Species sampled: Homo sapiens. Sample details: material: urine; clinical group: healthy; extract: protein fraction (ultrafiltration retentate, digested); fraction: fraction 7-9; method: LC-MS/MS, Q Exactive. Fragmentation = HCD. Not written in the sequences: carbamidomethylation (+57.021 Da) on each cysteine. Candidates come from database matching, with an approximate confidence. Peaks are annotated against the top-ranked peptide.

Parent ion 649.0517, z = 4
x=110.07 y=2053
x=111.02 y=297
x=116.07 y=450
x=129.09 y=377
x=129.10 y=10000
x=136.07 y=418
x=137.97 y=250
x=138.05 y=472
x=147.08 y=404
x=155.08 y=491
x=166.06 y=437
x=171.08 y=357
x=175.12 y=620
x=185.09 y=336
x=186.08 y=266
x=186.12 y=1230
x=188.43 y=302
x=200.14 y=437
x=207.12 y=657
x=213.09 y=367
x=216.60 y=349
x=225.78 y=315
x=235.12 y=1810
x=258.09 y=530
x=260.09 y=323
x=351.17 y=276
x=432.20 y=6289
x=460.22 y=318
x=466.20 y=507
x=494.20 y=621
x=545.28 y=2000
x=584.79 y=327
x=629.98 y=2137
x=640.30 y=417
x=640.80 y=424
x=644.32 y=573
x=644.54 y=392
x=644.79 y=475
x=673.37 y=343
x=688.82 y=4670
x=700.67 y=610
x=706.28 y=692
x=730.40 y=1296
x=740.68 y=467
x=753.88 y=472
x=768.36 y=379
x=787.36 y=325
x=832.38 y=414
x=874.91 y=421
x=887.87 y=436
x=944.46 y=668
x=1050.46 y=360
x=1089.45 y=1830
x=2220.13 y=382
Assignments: y1 at 175.12, y3 at 432.20, y3 2+ at 216.60, y4 at 545.28, y5 at 673.37, y6 at 730.40, y12 2+ at 640.30, y13 2+ at 688.82, y19 2+ at 944.46, y19 3+ at 629.98, y21 3+ at 700.67, b3 at 260.09, b5 at 494.20, b7 at 706.28, b12 at 1089.45, b19-H2O 2+ at 887.87, a5 at 466.20, precursor-H2O 4+ at 644.54, precursor-NH3 4+ at 644.79, internal SP at 185.09, internal GK at 186.12, internal AK at 200.14, internal PH-CO at 207.12, internal PD at 213.09, internal PH at 235.12, internal PC at 258.09, H immonium at 110.07, y12 2+ 13C at 640.80
ID: DGSPHPDPSAGAKPCGSSSAGKIPCR - very likely
Mods: only the fixed ones; Monoisotopic mass: 2592.1809 Da; Explained intensity: 62%; Cleavages seen: 11 of 25; Source protein: Corneodesmosin (CDSN, Q15517); Species: Homo sapiens; Residues the ladder does not order: D1-S3, P4-H5, P6-D7, P8-A12, C15-A20, P24-C25